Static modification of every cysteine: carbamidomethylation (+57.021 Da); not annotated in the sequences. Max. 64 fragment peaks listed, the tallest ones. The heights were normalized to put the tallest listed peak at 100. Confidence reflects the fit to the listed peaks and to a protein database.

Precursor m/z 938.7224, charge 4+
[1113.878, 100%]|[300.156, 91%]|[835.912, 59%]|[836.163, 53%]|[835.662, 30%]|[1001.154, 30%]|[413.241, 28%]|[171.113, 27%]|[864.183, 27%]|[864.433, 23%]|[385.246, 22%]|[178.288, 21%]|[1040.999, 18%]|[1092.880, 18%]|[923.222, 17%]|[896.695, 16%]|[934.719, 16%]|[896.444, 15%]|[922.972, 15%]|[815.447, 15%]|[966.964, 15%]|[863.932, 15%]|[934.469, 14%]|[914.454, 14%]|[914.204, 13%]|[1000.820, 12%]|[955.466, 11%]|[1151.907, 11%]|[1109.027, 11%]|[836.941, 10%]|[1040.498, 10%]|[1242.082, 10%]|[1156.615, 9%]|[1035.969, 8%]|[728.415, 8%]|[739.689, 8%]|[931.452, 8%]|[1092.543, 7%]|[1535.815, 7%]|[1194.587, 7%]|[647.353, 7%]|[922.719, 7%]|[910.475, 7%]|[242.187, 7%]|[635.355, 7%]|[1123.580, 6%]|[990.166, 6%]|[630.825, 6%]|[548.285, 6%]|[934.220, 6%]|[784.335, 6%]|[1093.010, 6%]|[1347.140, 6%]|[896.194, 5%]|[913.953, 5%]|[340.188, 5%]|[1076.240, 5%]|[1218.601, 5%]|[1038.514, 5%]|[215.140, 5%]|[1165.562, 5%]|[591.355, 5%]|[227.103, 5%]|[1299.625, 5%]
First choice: VAEIPELHAVSEFIHFACTSEDINNLSHALM[Oxidation]LK (prob. 99%)
PTMs: oxidation on M31 | Calculated mass: 3750.8386 Da | Matched intensity: 73% | Bond coverage: 17 of 32 | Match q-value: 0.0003 | Protein match: Adenylosuccinate lyase (purB, P0AB89) | Neutral mass: 3750.860 Da
What each peak is:
171.113 b2
227.103 internal PE
242.187 y2-H2O
300.156 b3
340.188 internal EIP
385.246 a4
413.241 b4
548.285 internal PELHA
591.355 y5
635.355 y11^2
647.353 internal PELHAV
728.415 y6
739.689 y19^3
815.447 y7
836.941 b15^2
863.932 y30^4
864.183 y30^4 13C
864.433 y30^4 13C2
896.194 y31^4
896.444 y31^4 13C
896.695 y31^4 13C2
910.475 b16^2
913.953 y32^4
914.204 y32^4 13C
914.454 y32^4 13C2
922.719 p-CH4SO^4
922.972 p-CH4SO^4 13C
923.222 p-CH4SO^4 13C2
931.452 y16^2
934.220 p-H2O^4
934.469 p-NH3^4
934.719 p-NH3^4 13C
966.964 y17^2
1000.820 y26^3
1001.154 y26^3 13C
1038.514 y27^3
1040.498 y18^2
1040.999 y18^2 13C
1109.027 y19^2
1113.878 y29^3
1156.615 y10
1165.562 y20^2
1194.587 y31^3
1242.082 b22^2
1347.140 y23^2
1535.815 b14

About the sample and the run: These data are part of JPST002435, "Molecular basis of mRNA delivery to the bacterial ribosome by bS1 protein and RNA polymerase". Biological source: Escherichia coli. Experimental condition: fraction: peptide SEC fraction 5. Digestion enzyme: trypsin. Recorded with HCD fragmentation (instrument: Orbitrap Fusion Lumos).